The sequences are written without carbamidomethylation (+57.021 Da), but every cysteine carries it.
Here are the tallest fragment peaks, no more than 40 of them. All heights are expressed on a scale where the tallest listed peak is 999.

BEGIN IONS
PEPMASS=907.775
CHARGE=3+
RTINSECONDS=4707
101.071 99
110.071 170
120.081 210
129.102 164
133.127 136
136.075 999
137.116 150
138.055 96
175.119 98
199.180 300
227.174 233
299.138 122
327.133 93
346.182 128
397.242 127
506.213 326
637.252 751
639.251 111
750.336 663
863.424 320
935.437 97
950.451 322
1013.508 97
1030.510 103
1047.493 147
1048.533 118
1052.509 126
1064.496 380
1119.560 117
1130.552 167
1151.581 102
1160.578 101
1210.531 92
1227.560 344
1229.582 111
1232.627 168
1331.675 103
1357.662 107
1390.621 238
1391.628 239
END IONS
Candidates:
#1 IITSIQNNYGAGVYYNSLIMCNGR	very strong
Modifications: only the fixed ones
Calculated monoisotopic mass: 2720.3051 Da
Backbone bonds with an ion: 12 of 23
Organism: Homo sapiens
Neutral mass: 2720.303 Da
Assignments:
101.07 Q immonium
136.08 Y immonium
175.12 y1
199.18 a2
227.17 b2
299.14 internal YY-CO
327.13 internal YY
346.18 y3
397.24 b4-H2O
506.21 y4
637.25 y5
750.34 y6
863.42 y7
950.45 y8
1030.51 b9-NH3
1064.50 y9
1210.53 y10-NH3
1227.56 y10
1232.63 b12
1390.62 y11
1391.63 y11 M+1

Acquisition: The origin of the sample is Homo sapiens. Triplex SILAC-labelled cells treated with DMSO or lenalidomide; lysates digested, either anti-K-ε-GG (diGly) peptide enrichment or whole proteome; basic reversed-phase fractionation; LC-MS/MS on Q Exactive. Protease for the digest: trypsin. Note that fragmentation was by HCD.